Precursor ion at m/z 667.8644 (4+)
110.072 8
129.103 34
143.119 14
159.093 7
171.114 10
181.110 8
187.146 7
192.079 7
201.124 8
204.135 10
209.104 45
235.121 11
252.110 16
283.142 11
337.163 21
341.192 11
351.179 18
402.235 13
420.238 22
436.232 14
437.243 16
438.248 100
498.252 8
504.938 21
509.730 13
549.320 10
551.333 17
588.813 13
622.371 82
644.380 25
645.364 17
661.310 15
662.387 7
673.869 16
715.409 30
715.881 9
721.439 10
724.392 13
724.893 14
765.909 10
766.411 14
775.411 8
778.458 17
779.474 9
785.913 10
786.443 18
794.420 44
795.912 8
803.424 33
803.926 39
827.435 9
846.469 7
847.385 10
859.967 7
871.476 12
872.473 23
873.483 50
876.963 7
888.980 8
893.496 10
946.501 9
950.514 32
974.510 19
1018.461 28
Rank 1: AHQVLLDRENLGTTGIGDGVAIPHGK (confidence 99%)
Mods: none; Explained intensity: 66%; Neutral mass: 2667.428 Da; Order not shown by the fragments: A1-H2, R8-E9, T14-G15, G25-K26
Annotation: 204.135: y2 | 341.192: y3 | 438.248: y4 | 551.333: y5 | 622.371: y6 | 721.439: y7 | 778.458: y8 | 893.496: y9 | 950.514: y10 | 803.926: y17 2+ | 946.501: y19 2+ | 209.104: b2 | 337.163: b3 | 436.232: b4 | 549.320: b5 | 662.387: b6 | 588.813: b10 2+ | 645.364: b11 2+ | 673.869: b12 2+ | 724.392: b13 2+ | 803.424: b15 2+ | 859.967: b16 2+ | 974.510: b19 2+ | 129.103: y1-H2O | 420.238: y4-H2O | 644.380: b6-H2O | 715.881: b13-NH3 2+ | 765.909: b14-H2O 2+ | 766.411: b14-NH3 2+ | 794.420: b15-H2O 2+ | 181.110: a2 | 143.119: int. LG-CO | 171.114: int. LG | 235.121: int. PH | 110.072: immonium H | 724.893: b13 2+ isotope

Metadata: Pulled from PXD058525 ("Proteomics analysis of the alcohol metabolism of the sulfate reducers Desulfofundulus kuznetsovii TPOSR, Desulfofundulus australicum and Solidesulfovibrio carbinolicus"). Experimental condition: material: cells; genotype: wild type; treatment: electron donor: methanol; dose: 20 mM; medium: sulfate basal medium with cobalt and vitamin B12; time: mid-exponential phase. The digestion used trypsin. Run on Orbitrap Exploris 480, fragmented with HCD.